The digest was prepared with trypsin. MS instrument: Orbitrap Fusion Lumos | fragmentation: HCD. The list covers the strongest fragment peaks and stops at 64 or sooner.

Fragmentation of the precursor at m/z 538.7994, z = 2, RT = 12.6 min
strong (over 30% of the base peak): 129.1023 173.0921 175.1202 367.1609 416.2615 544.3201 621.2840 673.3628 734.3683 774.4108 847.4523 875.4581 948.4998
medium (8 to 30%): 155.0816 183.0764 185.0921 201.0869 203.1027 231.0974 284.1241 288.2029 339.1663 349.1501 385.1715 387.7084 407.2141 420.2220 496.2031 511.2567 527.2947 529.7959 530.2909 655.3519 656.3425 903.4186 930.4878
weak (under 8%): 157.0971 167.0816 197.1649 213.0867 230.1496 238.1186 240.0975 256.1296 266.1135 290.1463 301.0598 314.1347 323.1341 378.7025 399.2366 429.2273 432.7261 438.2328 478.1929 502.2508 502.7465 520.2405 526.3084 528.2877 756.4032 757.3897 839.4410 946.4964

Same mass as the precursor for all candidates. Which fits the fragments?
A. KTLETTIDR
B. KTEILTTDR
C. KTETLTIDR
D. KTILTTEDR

D
The matched b and y ions number 6 for A, 5 for B, 5 for C and 8 for D.

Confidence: high, 99%
Labelled peaks:
y1: 175.1202
y2: 290.1463
y4: 520.2405
y5: 621.2840
y6: 734.3683
y7: 847.4523
y8: 948.4998
b2: 230.1496
y8-H2O: 930.4878
prec-H2O++: 529.7959
prec-NH3++: 530.2909
Another precursor seems to contribute: EATTEQQLR [z=2] - b2 201.0869, y2 288.2029, y3 416.2615, y4 544.3201, y5 673.3628, y6 774.4108, y7 875.4581, y8 946.4964